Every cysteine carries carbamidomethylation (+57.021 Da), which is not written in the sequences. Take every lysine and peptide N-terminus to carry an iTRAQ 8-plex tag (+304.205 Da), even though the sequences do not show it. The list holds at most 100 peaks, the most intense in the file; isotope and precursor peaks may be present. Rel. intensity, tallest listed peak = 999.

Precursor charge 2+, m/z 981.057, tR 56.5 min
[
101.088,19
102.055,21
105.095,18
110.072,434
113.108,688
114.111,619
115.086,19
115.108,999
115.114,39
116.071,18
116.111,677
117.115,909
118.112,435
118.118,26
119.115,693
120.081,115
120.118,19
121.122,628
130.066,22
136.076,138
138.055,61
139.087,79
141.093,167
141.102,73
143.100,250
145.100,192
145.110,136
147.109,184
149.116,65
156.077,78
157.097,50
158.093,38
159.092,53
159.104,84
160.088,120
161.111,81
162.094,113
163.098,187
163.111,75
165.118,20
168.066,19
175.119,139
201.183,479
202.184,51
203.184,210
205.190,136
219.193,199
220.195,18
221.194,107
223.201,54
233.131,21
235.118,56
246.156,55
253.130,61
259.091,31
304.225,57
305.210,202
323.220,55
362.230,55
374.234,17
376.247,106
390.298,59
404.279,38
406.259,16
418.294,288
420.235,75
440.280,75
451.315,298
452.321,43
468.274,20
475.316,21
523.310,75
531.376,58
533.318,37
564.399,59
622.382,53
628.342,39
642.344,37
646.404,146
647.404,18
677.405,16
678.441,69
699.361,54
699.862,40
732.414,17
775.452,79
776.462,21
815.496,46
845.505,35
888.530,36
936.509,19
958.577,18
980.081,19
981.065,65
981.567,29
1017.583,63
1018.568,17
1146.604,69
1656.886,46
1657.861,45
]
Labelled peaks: y1 (451.315), y2 (564.399), y3 (678.441), y4 (815.496), b1 (418.294), b2 (531.376), b3 (646.404), b4 (775.452), b5 (888.530), b7 (1146.604), b8^2+ (642.344), b9^2+ (699.361), a1 (390.298), imm(E) (102.055), imm(H) (110.072), intact tag (305.210), reporter (113.108), reporter (114.111), reporter (115.108), reporter (115.114), reporter (116.111), reporter (117.115), reporter (118.112), reporter (118.118), reporter (119.115), reporter (120.118), reporter (121.122), y1 isotope (452.321), b3 isotope (647.404), b9^2+ isotope (699.862), b4 isotope (776.462)
Peptide candidates:
  ILDEIEEHNIK: confident
PTMs: only the fixed ones | Calculated monoisotopic mass: 1960.1091 Da | Explained intensity: 60% | Source protein: Septin-2 (SEPTIN2, Q15019) | Protein positions: 199-209 | Protein's organism: Homo sapiens | Order taken from the database: none

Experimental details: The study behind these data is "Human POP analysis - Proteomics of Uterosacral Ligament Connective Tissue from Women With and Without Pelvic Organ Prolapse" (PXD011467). The biological source of the sample is Homo sapiens. The study looks for proteins that differ in uterosacral ligament connective tissue between women with pelvic organ prolapse and control women. Tissue from four prolapse patients and four controls was labelled with iTRAQ, and the labelled samples were pooled and analysed together; candidates were checked by western blot. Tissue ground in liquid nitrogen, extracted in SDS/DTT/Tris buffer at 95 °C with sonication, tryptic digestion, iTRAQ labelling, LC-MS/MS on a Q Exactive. Experimental condition: material: uterosacral ligament connective tissue. Proteolysis: trypsin. MS used: Q Exactive.